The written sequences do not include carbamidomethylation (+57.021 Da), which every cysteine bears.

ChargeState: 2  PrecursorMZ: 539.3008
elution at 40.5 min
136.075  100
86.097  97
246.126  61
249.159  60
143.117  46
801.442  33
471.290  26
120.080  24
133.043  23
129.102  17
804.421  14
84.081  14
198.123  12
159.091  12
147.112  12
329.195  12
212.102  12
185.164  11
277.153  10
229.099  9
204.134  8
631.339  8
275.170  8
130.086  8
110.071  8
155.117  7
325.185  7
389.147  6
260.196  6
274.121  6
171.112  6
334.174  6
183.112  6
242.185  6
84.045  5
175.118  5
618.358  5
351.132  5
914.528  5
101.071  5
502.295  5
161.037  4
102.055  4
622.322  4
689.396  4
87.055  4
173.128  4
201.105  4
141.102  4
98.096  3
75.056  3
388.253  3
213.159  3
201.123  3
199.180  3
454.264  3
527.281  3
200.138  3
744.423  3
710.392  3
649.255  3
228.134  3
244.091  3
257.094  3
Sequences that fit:
#1 YLGIENLAGK (0.90)
#2 YLGLQDLAGK (0.05)
Mods: none
Elemental formula: C49H80N12O15
Monoisotopic mass: 1076.5866 Da
Backbone bonds with an ion: 9 of 9
Observed mass: 1076.587 Da
Order not fixed by the main ion series: none
What each peak is (top candidate):
136.075  100 "immonium Y"
86.097  97 "immonium L/I"
246.126  61 "none"
249.159  60 "a2"
143.117  46 "int(LG-CO)"
801.442  33 "y8"
471.290  26 "none"
120.080  24 "none"
133.043  23 "none"
129.102  17 "y1-H2O"
804.421  14 "none"
84.081  14 "immonium K-NH3"
198.123  12 "none"
159.091  12 "none"
147.112  12 "y1"
329.195  12 "none"
212.102  12 "none"
185.164  11 "none"
277.153  10 "b2"
229.099  9 "none"
204.134  8 "y2"
631.339  8 "y6"
275.170  8 "y3"
130.086  8 "y1-NH3"
110.071  8 "none"
155.117  7 "none"
325.185  7 "none"
389.147  6 "none"
260.196  6 "none"
274.121  6 "none"
171.112  6 "int(LG)"
334.174  6 "b3"
183.112  6 "none"
242.185  6 "none"
84.045  5 "immonium E-H2O"
175.118  5 "none"
618.358  5 "none"
351.132  5 "none"
914.528  5 "y9"
101.071  5 "none"
502.295  5 "y5"
161.037  4 "none"
102.055  4 "immonium E"
622.322  4 "none"
689.396  4 "none"
87.055  4 "immonium N"
173.128  4 "none"
201.105  4 "none"
141.102  4 "none"
98.096  3 "none"
75.056  3 "none"
388.253  3 "y4"
213.159  3 "none"
201.123  3 "none"
199.180  3 "none"
454.264  3 "none"
527.281  3 "none"
200.138  3 "int(NL-CO)"
744.423  3 "y7"
710.392  3 "none"
649.255  3 "none"
228.134  3 "int(NL)"
244.091  3 "int(EN)"
257.094  3 "none"

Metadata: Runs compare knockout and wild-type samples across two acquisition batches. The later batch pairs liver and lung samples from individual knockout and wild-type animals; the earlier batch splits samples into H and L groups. Recorded for this sample: material: liver. Digested with trypsin. The experiment used HCD for fragmentation.